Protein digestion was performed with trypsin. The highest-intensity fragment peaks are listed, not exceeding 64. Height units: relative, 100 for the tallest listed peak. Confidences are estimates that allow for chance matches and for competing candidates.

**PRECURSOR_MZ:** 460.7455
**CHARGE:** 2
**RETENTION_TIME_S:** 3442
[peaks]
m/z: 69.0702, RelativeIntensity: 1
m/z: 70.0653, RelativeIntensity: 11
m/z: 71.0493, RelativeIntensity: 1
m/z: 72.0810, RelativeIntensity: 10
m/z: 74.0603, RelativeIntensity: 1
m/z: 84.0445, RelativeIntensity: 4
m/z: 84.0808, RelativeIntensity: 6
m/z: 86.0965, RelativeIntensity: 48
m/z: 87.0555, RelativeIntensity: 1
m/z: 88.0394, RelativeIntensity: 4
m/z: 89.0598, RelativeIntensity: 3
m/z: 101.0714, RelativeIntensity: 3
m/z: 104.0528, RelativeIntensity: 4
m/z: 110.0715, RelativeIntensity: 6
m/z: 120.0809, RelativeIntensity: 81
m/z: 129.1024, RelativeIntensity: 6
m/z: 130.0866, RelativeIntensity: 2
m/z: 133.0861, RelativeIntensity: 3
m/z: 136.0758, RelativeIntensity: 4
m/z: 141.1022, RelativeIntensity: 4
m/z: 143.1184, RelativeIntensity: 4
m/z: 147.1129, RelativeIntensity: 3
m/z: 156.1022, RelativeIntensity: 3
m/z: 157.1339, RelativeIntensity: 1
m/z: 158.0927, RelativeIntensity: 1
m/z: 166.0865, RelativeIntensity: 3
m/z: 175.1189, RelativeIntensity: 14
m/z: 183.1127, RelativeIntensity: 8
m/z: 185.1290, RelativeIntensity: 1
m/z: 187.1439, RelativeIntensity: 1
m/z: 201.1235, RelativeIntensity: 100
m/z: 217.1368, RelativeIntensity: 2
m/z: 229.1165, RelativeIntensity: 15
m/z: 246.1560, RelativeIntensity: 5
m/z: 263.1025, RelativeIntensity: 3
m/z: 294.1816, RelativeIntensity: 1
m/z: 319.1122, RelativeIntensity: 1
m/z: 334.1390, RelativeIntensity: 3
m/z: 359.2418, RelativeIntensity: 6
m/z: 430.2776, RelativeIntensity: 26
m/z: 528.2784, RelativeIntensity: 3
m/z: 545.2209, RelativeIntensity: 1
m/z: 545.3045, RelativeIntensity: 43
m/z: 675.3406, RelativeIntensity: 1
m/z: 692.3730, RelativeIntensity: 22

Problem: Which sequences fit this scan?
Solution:
  DLFDAIAR	99%

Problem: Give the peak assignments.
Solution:
86.0965 → imm. L/I
88.0394 → a1
120.0809 → imm. F
157.1339 → int AI-CO
158.0927 → y1-NH3
175.1189 → y1
185.1290 → int AI
201.1235 → a2
229.1165 → b2
246.1560 → y2
263.1025 → int FD
334.1390 → int FDA
359.2418 → y3
430.2776 → y4
528.2784 → y5-NH3
545.3045 → y5
675.3406 → b6
692.3730 → y6

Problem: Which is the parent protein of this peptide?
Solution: Catalase (BIZ48_03470, A0A0K9MP55, Helicobacter pylori), residues 245 to 252; number of other genes with the same peptide: 5.